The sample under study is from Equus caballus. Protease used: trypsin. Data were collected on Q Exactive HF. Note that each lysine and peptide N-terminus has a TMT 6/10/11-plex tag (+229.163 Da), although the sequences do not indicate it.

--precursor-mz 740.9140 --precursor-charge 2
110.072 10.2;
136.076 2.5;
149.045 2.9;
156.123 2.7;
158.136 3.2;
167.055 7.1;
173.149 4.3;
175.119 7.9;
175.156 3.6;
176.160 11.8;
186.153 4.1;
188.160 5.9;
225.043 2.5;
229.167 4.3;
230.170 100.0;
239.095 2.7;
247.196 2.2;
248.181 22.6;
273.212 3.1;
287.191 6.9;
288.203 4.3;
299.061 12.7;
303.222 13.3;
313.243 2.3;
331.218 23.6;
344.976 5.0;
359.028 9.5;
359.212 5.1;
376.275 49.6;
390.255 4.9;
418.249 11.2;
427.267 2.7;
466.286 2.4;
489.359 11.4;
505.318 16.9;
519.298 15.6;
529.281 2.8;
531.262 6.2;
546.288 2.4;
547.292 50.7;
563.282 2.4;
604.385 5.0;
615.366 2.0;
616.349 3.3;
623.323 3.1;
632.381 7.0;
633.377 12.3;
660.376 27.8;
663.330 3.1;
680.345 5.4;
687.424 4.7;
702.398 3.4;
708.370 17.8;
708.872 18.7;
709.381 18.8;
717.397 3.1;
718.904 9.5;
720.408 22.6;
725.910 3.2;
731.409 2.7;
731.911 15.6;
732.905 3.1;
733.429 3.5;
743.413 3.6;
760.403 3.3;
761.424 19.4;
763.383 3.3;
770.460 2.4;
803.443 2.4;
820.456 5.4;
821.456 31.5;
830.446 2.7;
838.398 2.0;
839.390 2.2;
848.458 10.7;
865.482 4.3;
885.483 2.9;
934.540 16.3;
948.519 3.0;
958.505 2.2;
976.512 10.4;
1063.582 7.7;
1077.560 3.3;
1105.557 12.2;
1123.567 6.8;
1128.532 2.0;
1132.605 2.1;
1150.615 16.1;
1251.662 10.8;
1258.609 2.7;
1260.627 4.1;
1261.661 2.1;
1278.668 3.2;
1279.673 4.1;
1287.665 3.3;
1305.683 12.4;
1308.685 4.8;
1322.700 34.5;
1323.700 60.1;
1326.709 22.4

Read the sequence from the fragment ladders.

With m/z 740.9140 and charge 2+, the precursor has a neutral mass of 1479.813 Da.

y series, read from the C-terminus, beginning at water plus a proton (19.018):
y1 376.275: +357.257 = K(+229.16)
y2 505.318: +129.043 = E
y3 633.377: +128.059 = Q
y4 720.408: +87.031 = S
y5 821.456: +101.048 = T
y6 934.540: +113.084 = L/I
y7 1063.582: +129.042 = E
y8 1150.615: +87.033 = S
From the final y ion to the whole peptide (MH+): 330.21 = T with the terminal +229.16

b fragments, read from the N-terminus, starting with one proton (1.007):
b1 331.218: +330.211 = T with the terminal +229.16
b2 418.249: +87.031 = S
b3 547.292: +129.043 = E
b4 660.376: +113.084 = L/I
b5 761.424: +101.048 = T
b6 848.458: +87.034 = S
b7 976.512: +128.054 = Q
b8 1105.557: +129.045 = E
Remainder from the last b ion to MH+ minus water: 357.25 = K(+229.16)

The matched peptide is TSEITSQEK, calculated mass 1479.819 Da. Caveat: nothing in these steps tells L from I.

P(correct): 99%
Peak identities: 376.275 = y1 | 505.318 = y2 | 633.377 = y3 | 720.408 = y4 | 821.456 = y5 | 934.540 = y6 | 1063.582 = y7 | 1150.615 = y8 | 331.218 = b1 | 418.249 = b2 | 547.292 = b3 | 660.376 = b4 | 761.424 = b5 | 848.458 = b6 | 976.512 = b7 | 1105.557 = b8 | 615.366 = y3-H2O | 616.349 = y3-NH3 | 702.398 = y4-H2O | 803.443 = y5-H2O | 1132.605 = y8-H2O | 529.281 = b3-H2O | 743.413 = b5-H2O | 830.446 = b6-H2O | 958.505 = b7-H2O | 303.222 = a1 | 390.255 = a2 | 519.298 = a3 | 632.381 = a4 | 733.429 = a5 | 820.456 = a6 | 948.519 = a7 | 1077.560 = a8 | 731.911 = precursor-H2O 2+ | 230.170 = intact tag